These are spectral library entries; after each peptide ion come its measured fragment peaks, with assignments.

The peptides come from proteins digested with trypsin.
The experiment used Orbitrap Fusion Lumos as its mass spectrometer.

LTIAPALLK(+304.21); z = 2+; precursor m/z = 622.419
169.10 26 int. AP
197.13 13 b2-H2O+
215.14 25 b2+
226.81 5
226.83 27
230.17 6
232.14 4
240.13 7 int. APA
268.17 4 int. TIA-H2O
270.14 3
282.18 26 int. IAP
286.18 10 int. TIA
305.21 9 whole tag
310.21 57 b3-H2O+
325.22 6
328.22 8 b3+
353.22 8 int. IAPA
367.27 7
371.27 4 a4+
388.29 7
395.27 7 int. PALL
399.26 7 b4+
423.29 25 y5++
438.31 3
450.32 4
451.32 92 y1+
458.81 3 y6++
463.30 5
471.31 2
478.30 3 b5-H2O+
491.29 15
522.36 4
527.85 3
541.37 2
549.34 3 b6-H2O+
563.40 2
564.40 81 y2+
591.38 2
591.88 3
594.34 2
616.41 2
648.37 3
677.49 46 y3+
684.91 2
718.92 2
728.43 3
745.39 1
748.44 2
748.52 32 y4+
792.95 4
827.57 3
845.58 100 y5+
852.97 1
854.49 1
855.48 3
860.51 1
916.61 11 y6+
1029.69 2 y7+
1084.50 2
1087.53 2
1088.64 1
1115.44 1
1155.84 2
1261.00 1
Confidence: 99%

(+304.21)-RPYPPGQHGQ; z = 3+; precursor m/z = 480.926
110.07 63 immonium H
204.10 6 y2+
226.81 13
226.83 42
230.17 4
249.10 3
273.50 4
277.19 7
295.76 4
306.12 4
341.16 9 y3+
347.22 6
356.07 3
358.07 7
361.22 6 b3++
394.48 4
398.56 4
416.76 7
444.29 12
448.75 9
451.32 7
486.78 26 b6++
495.29 18
536.81 60
550.81 100 b7++
595.31 3
595.37 3
605.34 6
606.26 4 y6-NH3+
619.35 4 b8++
623.29 7 y6+
624.37 11
642.32 3
643.33 5
660.10 4
696.41 4
699.41 5
704.41 10 b3-NH3+
720.34 11 y7+
732.83 4
745.54 6
840.47 3
940.48 7
941.47 4
943.49 7
972.56 11 b6+
1072.62 10 a7+
1100.62 5 b7+
1223.86 4
1282.80 3
Confidence: 90%